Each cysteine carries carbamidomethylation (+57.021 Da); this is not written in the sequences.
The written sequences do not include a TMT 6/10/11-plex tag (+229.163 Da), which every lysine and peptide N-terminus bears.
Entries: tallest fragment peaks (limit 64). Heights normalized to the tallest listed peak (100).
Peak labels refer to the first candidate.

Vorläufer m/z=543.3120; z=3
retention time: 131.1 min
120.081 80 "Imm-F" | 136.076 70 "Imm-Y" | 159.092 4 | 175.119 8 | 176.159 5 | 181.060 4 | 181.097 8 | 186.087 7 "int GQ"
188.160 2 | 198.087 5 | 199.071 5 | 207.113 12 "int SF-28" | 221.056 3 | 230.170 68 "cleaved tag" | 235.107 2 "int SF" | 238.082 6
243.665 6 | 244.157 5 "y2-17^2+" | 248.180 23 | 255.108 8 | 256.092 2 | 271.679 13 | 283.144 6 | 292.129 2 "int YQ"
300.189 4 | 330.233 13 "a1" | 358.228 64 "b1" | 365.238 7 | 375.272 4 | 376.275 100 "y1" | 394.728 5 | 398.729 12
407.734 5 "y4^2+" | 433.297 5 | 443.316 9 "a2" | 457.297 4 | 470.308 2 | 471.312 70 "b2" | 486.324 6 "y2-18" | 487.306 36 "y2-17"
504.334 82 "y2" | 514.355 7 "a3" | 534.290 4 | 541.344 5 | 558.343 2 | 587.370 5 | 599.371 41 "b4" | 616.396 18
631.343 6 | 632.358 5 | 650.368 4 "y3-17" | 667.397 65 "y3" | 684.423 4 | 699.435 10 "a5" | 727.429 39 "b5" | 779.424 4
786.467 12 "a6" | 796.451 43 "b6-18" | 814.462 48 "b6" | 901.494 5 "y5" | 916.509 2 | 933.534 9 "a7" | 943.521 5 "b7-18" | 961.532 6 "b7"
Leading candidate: QLAGQSFYQK
Assignment confidence: firm
Mods: only the fixed ones | Calculated mass: 1626.9135 Da | Share of listed intensity explained: 82% | Protein match: Filamin-binding LIM protein 1 (FBLIM1, Q8WUP2) | Precursor neutral mass: 1626.914 Da

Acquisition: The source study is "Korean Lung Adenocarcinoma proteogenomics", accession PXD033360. Origin (species): Homo sapiens. Recorded for this sample: material: lung tissue; clinical group: never-smoker lung adenocarcinoma without EGFR or ALK alteration; extract: tryptic peptides, high-pH reversed-phase fraction, global proteome; fraction: 15. Digestion of the proteins employed trypsin. How were the spectra acquired? On Q Exactive, using HCD.